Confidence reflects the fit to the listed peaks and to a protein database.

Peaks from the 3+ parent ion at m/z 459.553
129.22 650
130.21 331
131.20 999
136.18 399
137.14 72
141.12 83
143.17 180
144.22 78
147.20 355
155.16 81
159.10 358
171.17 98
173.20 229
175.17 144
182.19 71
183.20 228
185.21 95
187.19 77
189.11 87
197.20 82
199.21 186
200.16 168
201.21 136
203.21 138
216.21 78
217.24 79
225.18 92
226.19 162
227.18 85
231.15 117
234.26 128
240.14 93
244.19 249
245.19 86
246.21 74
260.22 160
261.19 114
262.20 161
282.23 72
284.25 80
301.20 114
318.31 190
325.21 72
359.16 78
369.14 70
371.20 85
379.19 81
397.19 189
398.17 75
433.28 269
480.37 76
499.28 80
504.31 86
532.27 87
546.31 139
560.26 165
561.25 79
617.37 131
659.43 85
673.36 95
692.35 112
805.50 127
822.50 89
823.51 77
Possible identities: {"SADGSHYILN(deam)GNK": 0.95}
Modified residues: deamidation on N10 | Molecular formula: C58H89N17O22 | Calculated monoisotopic mass: 1375.6368 Da | Explained intensity: 45% | Bond coverage: 9 of 12 | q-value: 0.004 | Protein's organism: Apis mellifera | Observed mass: 1375.637 Da
Annotated peaks:
* 131.20 = a2 or y2^2
* 129.22 = y1-H2O
* 136.18 = imm. Y
* 159.10 = b2
* 147.20 = y1
* 433.28 = y4
* 244.19 = y2-NH3
* 318.31 = y3
* 546.31 = y5
* 805.50 = y7-NH3
* 261.19 = y2
* 301.20 = y3-NH3
* 822.50 = y7
* 659.43 = y6
* 141.12 = b2-H2O
* 217.24 = y4^2
* 480.37 = y8^2

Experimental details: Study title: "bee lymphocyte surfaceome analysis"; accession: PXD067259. Species: Apis mellifera. The proteins had been digested by trypsin. Precursors were fragmented using HCD; instrument: Orbitrap Exploris 240. Fragment masses are of low resolution, good to about 0.5 m/z.